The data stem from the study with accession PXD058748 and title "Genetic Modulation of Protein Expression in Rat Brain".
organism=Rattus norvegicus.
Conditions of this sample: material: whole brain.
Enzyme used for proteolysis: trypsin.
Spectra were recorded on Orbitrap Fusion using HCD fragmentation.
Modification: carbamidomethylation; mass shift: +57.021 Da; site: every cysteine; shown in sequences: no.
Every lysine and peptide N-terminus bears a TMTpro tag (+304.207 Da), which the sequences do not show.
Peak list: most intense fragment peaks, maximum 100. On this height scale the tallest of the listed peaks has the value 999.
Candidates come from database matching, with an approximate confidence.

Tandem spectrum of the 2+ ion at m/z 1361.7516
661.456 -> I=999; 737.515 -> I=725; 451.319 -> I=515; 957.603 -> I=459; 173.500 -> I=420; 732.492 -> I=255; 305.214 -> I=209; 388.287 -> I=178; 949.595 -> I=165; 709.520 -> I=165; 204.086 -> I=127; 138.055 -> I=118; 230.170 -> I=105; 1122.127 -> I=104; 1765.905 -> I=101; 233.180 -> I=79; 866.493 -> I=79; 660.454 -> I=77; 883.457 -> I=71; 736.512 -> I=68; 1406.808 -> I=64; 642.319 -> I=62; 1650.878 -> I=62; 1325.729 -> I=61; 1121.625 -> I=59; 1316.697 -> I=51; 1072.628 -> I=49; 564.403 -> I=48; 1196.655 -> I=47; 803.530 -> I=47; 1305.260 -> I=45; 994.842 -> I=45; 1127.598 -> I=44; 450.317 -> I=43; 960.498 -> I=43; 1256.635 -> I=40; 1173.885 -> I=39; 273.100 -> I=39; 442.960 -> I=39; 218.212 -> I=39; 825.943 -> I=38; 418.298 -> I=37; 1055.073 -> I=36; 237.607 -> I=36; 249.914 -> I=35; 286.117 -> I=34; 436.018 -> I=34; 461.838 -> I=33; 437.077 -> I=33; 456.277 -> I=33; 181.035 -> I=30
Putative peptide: KPDQTLDEDDPGAAPLK
Certainty: 99%
PTMs: only the fixed ones
Calculated monoisotopic mass: 2721.5007 Da
Mass error: -4.4 ppm
Share of listed intensity explained: 65%
Backbone bonds with an ion: 10 of 16
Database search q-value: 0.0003
Protein: Basigin (Bsg, P26453)
Precursor neutral mass: 2721.489 Da
Interpreted peaks:
305.21  intact tag
451.32  y1
564.40  y2
661.46  y3
709.52  a1
732.49  y4
737.52  b1
803.53  y5
825.94  b9(2+)
883.46  b10(2+)
949.60  b3
957.60  y7
960.50  b12(2+)
1072.63  y8
1127.60  b16-H2O(2+)
1316.70  y10
1406.81  b7
1650.88  b9
1765.91  b10